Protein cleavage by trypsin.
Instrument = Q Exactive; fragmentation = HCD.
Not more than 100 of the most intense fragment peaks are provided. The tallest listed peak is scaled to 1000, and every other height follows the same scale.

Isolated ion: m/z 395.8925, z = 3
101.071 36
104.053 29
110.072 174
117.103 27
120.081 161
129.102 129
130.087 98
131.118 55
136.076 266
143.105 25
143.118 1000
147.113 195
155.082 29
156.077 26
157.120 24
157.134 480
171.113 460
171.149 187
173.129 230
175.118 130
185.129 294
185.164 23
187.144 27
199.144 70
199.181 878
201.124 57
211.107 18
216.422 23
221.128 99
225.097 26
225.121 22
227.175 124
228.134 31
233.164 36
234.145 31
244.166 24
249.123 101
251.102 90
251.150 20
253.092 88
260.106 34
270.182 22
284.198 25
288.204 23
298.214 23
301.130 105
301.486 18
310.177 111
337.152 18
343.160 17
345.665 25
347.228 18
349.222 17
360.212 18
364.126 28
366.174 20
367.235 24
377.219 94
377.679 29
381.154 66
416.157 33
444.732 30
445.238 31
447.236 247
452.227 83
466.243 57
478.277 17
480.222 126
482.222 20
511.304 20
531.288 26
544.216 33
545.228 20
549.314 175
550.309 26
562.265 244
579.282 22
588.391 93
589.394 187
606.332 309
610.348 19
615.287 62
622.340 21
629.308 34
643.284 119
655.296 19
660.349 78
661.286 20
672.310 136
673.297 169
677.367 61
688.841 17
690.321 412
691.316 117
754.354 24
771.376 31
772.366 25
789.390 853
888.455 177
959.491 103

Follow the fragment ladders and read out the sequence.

The precursor at m/z 395.8925 with charge 3+ has a neutral mass of 1184.656 Da.

y ladder from the C-terminus, baseline water + proton = 19.018:
y1 147.113: +128.095 = K
y2 310.177: +163.064 = Y
y3 447.236: +137.059 = H
y4 562.265: +115.029 = D
y5 690.321: +128.056 = Q
y6 789.390: +99.069 = V
y7 888.455: +99.065 = V
y8 959.491: +71.036 = A
Going from the last y ion to the whole peptide (MH+): 226.17 = maybe L/I + L/I

In the b series, reading runs from the N-terminus and begins at a proton (1.007):
b2 227.175: +226.168 = maybe L/I + L/I
b3 298.214: +71.039 = A

Combined: <gap 226.168>AVVQDHYK. These steps give only the mass of each gap.

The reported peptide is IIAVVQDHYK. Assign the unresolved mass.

II weighs 226.168, for the gap of 226.168.
The peptide's calculated mass is 1184.655 Da.

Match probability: 0.99
Peak assignments:
101.07: immonium Q
110.07: immonium H
129.10: y1-H2O
130.09: y1-NH3
136.08: immonium Y
143.12: int AV-CO
147.11: y1
157.13: int IA-CO
171.11: int AV
171.15: int VV-CO
185.13: int IA
199.14: int VV
199.18: a2
225.10: int DH-CO
227.18: b2
228.13: int VQ
253.09: int DH
270.18: int AVV
284.20: int IAV
298.21: b3
301.13: int HY
310.18: y2
337.15: y5-NH3++
343.16: int VQD
345.67: y5++
381.15: int QDH
416.16: int DHY
444.73: y7++
445.24: y7++ 13C
447.24: y3
480.22: int VQDH
544.22: int QDHY
562.27: y4
672.31: y5-H2O
673.30: y5-NH3
690.32: y5
771.38: y6-H2O
772.37: y6-NH3
789.39: y6
888.46: y7
959.49: y8